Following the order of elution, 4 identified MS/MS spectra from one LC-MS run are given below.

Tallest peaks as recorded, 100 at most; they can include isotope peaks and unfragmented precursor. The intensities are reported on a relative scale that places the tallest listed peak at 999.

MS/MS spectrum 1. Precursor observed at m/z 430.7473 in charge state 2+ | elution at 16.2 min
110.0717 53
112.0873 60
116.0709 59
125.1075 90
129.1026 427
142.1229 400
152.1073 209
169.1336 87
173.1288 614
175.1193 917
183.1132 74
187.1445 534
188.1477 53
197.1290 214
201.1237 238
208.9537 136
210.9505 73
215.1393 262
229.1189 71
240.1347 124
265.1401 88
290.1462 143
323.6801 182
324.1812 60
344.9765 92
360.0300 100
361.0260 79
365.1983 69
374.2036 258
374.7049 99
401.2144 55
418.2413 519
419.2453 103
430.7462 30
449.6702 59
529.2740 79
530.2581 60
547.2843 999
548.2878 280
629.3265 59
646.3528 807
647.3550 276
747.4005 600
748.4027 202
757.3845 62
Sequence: ITDLKDR, secure, 98%
Precursor error: +4.3 ppm; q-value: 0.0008; Taxon: Equus caballus
Peak assignments:
175.1193,y1
290.1462,y2
418.2413,y3
646.3528,y5
323.6801,y5 2+
747.4005,y6
374.2036,y6 2+
215.1393,b2
401.2144,y3-NH3
629.3265,y5-NH3
365.1983,y6-H2O 2+
197.1290,b2-H2O
187.1445,a2
430.7462,p 2+
201.1237,internal-DL-CO
229.1189,internal-DL
112.0873,imm(R-NH3)
188.1477,a2 iso1
324.1812,y5 2+ iso1
374.7049,y6 2+ iso1
419.2453,y3 iso1
647.3550,y5 iso1
748.4027,y6 iso1

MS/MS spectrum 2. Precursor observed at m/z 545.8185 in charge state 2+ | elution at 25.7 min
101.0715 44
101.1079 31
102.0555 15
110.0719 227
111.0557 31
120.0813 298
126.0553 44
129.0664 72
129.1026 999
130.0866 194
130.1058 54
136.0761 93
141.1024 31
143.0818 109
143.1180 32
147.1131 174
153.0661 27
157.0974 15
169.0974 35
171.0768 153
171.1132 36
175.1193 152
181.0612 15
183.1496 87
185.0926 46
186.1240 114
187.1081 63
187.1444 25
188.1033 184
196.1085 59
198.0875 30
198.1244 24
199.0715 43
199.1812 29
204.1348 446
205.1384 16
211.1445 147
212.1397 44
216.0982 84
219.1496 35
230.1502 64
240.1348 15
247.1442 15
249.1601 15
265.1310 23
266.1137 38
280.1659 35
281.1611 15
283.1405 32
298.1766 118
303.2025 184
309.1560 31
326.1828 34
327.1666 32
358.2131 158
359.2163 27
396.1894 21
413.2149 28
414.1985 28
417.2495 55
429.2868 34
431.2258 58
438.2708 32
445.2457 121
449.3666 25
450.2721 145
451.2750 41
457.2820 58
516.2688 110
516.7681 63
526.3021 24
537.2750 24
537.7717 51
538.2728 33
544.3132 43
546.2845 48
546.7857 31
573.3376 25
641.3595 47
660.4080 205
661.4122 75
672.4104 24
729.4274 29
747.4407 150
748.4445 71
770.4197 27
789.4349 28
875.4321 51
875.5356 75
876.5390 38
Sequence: NTKSPLFVGK, secure, 99%
Precursor error: +3.8 ppm; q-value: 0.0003
Peak assignments:
147.1131,y1
204.1348,y2
303.2025,y3
450.2721,y4
660.4080,y6
747.4407,y7
875.5356,y8
438.2708,y8 2+
216.0982,b2
431.2258,b4
641.3595,b6
129.1026,y1-H2O
130.0866,y1-NH3
186.1240,y2-H2O
187.1081,y2-NH3
729.4274,y7-H2O
198.0875,b2-H2O
199.0715,b2-NH3
326.1828,b3-H2O
327.1666,b3-NH3
413.2149,b4-H2O
414.1985,b4-NH3
770.4197,b7-H2O
188.1033,a2
280.1659,internal-SPL-H2O
298.1766,internal-SPL
358.2131,internal-PLF
417.2495,internal-LFVG
445.2457,internal-SPLF
457.2820,internal-PLFV
101.1079,imm(K)
120.0813,imm(F)
130.1058,y1-H2O iso1
205.1384,y2 iso1
359.2163,internal-PLF iso1
451.2750,y4 iso1
661.4122,y6 iso1
748.4445,y7 iso1
876.5390,y8 iso1

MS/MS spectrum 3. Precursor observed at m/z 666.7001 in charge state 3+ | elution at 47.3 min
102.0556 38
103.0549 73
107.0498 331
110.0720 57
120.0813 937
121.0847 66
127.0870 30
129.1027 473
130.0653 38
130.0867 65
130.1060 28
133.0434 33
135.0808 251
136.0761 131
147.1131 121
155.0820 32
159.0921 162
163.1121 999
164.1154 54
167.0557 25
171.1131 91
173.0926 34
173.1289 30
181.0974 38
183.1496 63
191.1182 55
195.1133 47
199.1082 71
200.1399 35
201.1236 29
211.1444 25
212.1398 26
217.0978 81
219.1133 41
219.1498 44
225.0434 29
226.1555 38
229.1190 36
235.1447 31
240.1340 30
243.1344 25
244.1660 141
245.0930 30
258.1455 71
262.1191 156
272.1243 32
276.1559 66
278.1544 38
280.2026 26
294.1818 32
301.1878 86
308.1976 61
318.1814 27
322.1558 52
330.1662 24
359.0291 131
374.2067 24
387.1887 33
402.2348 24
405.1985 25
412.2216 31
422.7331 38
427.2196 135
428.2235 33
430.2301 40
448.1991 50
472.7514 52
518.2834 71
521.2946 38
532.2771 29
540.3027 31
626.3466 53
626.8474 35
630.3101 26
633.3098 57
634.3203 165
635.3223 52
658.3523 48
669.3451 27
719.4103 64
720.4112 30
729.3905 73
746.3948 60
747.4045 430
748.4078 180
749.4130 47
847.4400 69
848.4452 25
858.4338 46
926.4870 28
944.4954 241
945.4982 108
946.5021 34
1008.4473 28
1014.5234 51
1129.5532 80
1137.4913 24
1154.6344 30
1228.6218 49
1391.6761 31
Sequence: KSDVGFLPPLPTLDLEEK, secure, 99%
Precursor error: +3.2 ppm; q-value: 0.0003; Taxon: Equus caballus
Peak assignments:
147.1131,y1
276.1559,y2
405.1985,y3
518.2834,y4
633.3098,y5
746.3948,y6
847.4400,y7
944.4954,y8
472.7514,y8 2+
1154.6344,y10
626.3466,y11 2+
430.2301,b4
634.3203,b6
747.4045,b7
374.2067,b7 2+
422.7331,b8 2+
926.4870,b17 2+
129.1027,y1-H2O
130.0867,y1-NH3
258.1455,y2-H2O
387.1887,y3-H2O
199.1082,b2-NH3
412.2216,b4-H2O
729.3905,b7-H2O
402.2348,a4
719.4103,a7
272.1243,internal-DVG
308.1976,internal-LPP
318.1814,internal-GFL
330.1662,internal-TLD
427.2196,internal-PTLD
540.3027,internal-PTLDL
669.3451,internal-PTLDLE
102.0556,imm(E)
120.0813,imm(F)
121.0847,imm(F) iso1
130.1060,y1-H2O iso1
428.2235,internal-PTLD iso1
626.8474,y11 2+ iso1
635.3223,b6 iso1
720.4112,a7 iso1
748.4078,b7 iso1
749.4130,b7 iso2
848.4452,y7 iso1
945.4982,y8 iso1
946.5021,y8 iso2

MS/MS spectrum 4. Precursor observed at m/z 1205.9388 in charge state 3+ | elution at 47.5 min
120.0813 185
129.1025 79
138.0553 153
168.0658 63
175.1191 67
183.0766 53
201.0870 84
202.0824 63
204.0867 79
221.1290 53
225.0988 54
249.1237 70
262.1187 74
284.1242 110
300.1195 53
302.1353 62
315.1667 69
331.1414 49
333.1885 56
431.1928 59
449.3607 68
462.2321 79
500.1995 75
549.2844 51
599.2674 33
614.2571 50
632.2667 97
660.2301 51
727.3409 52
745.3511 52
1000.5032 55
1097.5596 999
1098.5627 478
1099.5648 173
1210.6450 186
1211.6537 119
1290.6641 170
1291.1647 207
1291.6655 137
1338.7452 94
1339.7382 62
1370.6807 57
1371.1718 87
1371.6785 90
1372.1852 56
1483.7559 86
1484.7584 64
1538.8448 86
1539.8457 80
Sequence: EATFNSLLC(+57.02)PSDAEVSDQLSLKLPPNVVEESAR, probable, 90%
Precursor error: +4.7 ppm; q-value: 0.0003; Taxon: Equus caballus
Peak assignments:
175.1191,y1
333.1885,y3
462.2321,y4
1000.5032,y9
1097.5596,y10
549.2844,y10 2+
1210.6450,y11
1338.7452,y12
1538.8448,y14
1290.6641,y24 2+
1370.6807,y25 2+
1483.7559,y27 2+
201.0870,b2
302.1353,b3
183.0766,b2-H2O
284.1242,b3-H2O
431.1928,b4-H2O
632.2667,b6-H2O
745.3511,b7-H2O
202.0824,internal-NS
221.1290,internal-TF-CO
249.1237,internal-TF
262.1187,internal-FN
300.1195,internal-PSD
315.1667,internal-NSL
500.1995,internal-PSDAE
599.2674,internal-PSDAEV
120.0813,imm(F)
1098.5627,y10 iso1
1099.5648,y10 iso2
1211.6537,y11 iso1
1291.1647,y24 2+ iso1
1291.6655,y24 2+ iso2
1339.7382,y12 iso1
1371.1718,y25 2+ iso1
1371.6785,y25 2+ iso2
1372.1852,y25 2+ iso3
1539.8457,y14 iso1

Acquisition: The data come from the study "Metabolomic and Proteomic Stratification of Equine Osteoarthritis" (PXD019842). This one is from Equus caballus. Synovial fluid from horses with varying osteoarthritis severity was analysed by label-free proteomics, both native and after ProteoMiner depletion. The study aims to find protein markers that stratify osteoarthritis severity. Conditions of this sample: material: synovial fluid; extract: native (no depletion). Protease used: trypsin. Data were collected on Q Exactive.